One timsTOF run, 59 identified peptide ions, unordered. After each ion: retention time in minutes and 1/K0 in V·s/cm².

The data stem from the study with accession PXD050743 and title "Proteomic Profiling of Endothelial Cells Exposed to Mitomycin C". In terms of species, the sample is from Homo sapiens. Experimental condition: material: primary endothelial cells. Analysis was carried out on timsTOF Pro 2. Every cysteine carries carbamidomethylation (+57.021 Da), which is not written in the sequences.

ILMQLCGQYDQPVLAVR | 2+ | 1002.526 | 49.8 min | 1.172
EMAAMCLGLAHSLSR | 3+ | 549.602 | 36.3 min | 0.868
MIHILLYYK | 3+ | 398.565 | 40.5 min | 0.778
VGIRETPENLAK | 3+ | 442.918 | 15.0 min | 0.744
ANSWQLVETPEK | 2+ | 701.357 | 28.2 min | 0.973
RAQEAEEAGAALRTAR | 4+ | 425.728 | 11.5 min | 0.757
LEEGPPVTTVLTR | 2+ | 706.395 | 33.5 min | 0.970
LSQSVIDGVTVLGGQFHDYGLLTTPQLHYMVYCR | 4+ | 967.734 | 59.5 min | 1.121
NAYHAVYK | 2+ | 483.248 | 7.4 min | 0.824
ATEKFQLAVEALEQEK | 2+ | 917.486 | 39.4 min | 1.137
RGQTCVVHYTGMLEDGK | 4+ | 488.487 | 19.5 min | 0.788
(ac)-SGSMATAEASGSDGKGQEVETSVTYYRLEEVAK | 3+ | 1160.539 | 36.5 min | 1.187
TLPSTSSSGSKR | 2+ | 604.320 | 6.3 min | 0.929
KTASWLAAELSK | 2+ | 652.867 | 29.5 min | 0.968
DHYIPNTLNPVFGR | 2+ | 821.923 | 38.0 min | 1.058
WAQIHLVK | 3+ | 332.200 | 19.3 min | 0.718
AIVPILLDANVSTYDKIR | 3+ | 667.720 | 53.5 min | 0.942
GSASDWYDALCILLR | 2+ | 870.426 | 62.7 min | 1.075
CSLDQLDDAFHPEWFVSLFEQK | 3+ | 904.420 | 62.4 min | 0.992
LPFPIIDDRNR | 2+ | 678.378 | 37.7 min | 0.991
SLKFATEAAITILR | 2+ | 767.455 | 47.9 min | 1.067
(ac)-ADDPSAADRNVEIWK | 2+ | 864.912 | 30.2 min | 1.065
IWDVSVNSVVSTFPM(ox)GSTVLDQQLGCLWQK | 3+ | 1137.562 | 61.6 min | 1.290
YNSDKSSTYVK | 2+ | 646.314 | 6.7 min | 0.955
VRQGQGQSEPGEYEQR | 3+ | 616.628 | 6.9 min | 0.878
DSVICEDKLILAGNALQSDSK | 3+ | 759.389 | 42.0 min | 1.016
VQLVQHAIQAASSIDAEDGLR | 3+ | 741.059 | 43.7 min | 1.008
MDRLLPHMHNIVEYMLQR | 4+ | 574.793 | 49.9 min | 0.816
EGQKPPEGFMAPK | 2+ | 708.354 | 16.1 min | 0.970
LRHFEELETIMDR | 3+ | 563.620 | 32.9 min | 0.827
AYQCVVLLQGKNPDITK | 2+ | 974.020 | 29.9 min | 1.208
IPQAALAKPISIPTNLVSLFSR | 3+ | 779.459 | 60.9 min | 0.967
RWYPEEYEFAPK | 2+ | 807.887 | 30.3 min | 1.064
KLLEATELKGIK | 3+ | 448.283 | 20.8 min | 0.776
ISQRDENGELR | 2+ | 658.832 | 7.1 min | 0.945
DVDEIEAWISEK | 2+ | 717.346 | 49.9 min | 0.988
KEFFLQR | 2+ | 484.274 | 19.1 min | 0.831
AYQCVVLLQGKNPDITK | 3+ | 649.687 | 29.9 min | 0.943
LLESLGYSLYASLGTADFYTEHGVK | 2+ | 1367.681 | 59.8 min | 1.475
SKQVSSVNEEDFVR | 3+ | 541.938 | 16.5 min | 0.829
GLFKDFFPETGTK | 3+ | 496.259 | 43.4 min | 0.755
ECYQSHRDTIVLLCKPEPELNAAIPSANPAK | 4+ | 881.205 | 37.7 min | 1.095
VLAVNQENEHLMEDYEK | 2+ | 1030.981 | 25.9 min | 1.197
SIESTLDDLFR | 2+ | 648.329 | 56.6 min | 0.936
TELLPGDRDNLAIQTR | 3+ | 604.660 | 28.7 min | 0.847
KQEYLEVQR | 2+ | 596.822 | 11.6 min | 0.914
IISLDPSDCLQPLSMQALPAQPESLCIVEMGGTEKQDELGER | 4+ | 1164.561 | 59.5 min | 1.115
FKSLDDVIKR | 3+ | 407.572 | 20.9 min | 0.725
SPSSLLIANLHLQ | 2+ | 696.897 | 52.1 min | 0.995
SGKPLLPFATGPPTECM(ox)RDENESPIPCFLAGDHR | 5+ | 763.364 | 50.3 min | 1.014
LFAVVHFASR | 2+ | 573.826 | 33.4 min | 0.929
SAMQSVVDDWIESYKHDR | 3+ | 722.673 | 48.9 min | 0.906
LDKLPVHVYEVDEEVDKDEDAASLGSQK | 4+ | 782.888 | 33.5 min | 1.058
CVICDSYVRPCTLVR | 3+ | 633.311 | 30.8 min | 0.888
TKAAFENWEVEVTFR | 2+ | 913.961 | 44.8 min | 1.107
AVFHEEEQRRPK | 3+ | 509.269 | 6.5 min | 0.771
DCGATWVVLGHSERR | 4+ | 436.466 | 24.1 min | 0.751
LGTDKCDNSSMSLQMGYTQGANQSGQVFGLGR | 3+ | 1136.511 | 41.5 min | 1.051
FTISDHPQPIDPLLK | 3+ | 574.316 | 41.0 min | 0.945